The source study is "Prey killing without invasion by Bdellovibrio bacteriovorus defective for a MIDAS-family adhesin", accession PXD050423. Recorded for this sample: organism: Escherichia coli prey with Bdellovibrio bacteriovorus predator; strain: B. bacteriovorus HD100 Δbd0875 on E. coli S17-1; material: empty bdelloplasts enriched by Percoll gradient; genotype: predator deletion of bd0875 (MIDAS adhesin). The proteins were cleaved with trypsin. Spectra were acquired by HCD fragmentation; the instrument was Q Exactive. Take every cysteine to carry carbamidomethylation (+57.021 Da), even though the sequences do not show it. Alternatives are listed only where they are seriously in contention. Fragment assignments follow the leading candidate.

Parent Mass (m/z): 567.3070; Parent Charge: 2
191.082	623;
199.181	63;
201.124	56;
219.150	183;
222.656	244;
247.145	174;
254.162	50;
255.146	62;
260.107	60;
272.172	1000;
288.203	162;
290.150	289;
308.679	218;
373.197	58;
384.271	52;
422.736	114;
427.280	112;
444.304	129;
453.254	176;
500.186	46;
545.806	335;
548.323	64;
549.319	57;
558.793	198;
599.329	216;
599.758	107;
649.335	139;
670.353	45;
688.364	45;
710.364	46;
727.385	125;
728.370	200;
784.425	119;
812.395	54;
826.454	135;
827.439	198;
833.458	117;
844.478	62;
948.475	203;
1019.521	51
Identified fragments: 191.082 [b1] | 290.150 [b2] | 308.679 [y5^2+] | 599.329 [y5-17] | 728.370 [y6-17] | 558.793 [prec-17^2+] | 827.439 [y7-17] | 826.454 [y7-18] | 444.304 [y3] | 727.385 [y6-18] | 422.736 [y7^2+] | 427.280 [y3-17] | 373.197 [y6^2+]
Best hit: (+43.01)-FVVEGDLRR - 0.90
PTMs: carbamylation on the N-terminus | Chemical formula: C49H80N16O15 | Monoisotopic mass: 1132.5989 Da | Error: +0.5 ppm | Intensity explained: 41% | Bond coverage: 5 of 8 | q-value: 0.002 | Measured neutral mass: 1132.599 Da